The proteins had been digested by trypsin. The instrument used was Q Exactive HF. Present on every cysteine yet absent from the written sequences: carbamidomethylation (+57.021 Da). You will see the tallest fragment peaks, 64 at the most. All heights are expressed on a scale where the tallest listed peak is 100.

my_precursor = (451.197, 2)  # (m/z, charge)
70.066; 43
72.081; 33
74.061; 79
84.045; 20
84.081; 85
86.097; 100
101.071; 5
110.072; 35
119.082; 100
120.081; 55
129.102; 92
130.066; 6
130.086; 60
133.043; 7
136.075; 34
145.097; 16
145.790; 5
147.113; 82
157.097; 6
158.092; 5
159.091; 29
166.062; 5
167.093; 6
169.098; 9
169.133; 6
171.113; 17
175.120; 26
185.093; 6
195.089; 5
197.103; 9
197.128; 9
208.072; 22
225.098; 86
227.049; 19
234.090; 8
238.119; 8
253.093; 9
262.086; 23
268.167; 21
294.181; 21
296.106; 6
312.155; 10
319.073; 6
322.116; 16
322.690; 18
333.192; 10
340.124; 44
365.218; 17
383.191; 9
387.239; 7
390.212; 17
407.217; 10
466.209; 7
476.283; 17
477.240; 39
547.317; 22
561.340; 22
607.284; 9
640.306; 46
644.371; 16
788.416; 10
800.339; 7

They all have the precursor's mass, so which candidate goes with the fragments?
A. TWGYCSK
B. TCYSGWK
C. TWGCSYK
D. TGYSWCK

TCYSGWK, listed as B. Series b and y, matched ions: 2 for A, 7 for B, 2 for C and 2 for D.

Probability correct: 0.99
Peak annotations:
mz,ion
147.113,y1 +K
333.192,y2 +W
390.212,y3 +G
477.240,y4 +S
640.306,y5 +Y
800.339,y6 +C
262.086,b2 +TC
129.102,y1-H2O
130.086,y1-NH3
74.061,a1
234.090,a2
84.081,immonium K-NH3
133.043,immonium C(cam)
136.075,immonium Y
159.091,immonium W